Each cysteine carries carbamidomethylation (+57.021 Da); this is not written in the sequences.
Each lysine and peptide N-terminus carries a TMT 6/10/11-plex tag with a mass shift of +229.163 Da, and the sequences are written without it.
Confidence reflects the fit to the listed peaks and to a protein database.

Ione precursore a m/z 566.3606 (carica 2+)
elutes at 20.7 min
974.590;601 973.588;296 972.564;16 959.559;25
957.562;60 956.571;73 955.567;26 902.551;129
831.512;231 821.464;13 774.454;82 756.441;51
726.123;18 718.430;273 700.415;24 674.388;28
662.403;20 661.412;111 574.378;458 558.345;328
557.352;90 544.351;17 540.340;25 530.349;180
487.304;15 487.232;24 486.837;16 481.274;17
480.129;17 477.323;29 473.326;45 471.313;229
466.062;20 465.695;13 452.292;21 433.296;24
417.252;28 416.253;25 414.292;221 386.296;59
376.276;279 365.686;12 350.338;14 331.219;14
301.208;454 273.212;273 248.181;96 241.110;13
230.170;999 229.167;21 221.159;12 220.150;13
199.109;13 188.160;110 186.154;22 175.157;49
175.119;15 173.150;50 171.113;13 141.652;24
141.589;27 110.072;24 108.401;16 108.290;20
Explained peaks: 376.276 [y1], 477.323 [y2], 574.378 [y3], 661.412 [y4], 718.430 [y5], 831.512 [y6], 301.208 [b1], 414.292 [b2], 471.313 [b3], 558.345 [b4], 756.441 [b6], 700.415 [y5-18], 540.340 [b4-18], 273.212 [a1], 386.296 [a2], 530.349 [a4], 557.352 [parent-18^2], 171.113 [int(LG)], 199.109 [int(PT)], 230.170 [whole tag]
Top candidate: ALGSPTK, probability 99%
Calculated mass: 1130.7065 Da; Bond coverage: 6 of 6; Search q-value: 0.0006; From protein: N-acetylneuraminate-9-phosphate synthase (NANS, Q9NR45); Protein's organism: Homo sapiens; Measured neutral mass: 1130.707 Da

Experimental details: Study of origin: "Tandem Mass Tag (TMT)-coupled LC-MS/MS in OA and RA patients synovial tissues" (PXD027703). Sample species: Homo sapiens. The sample: run type: fraction series; material: synovial tissue; mixed groups: rheumatoid arthritis pools and osteoarthritis pools; extract: high pH reversed-phase peptide fraction. Proteolysis: trypsin. Acquisition: HCD on Q Exactive.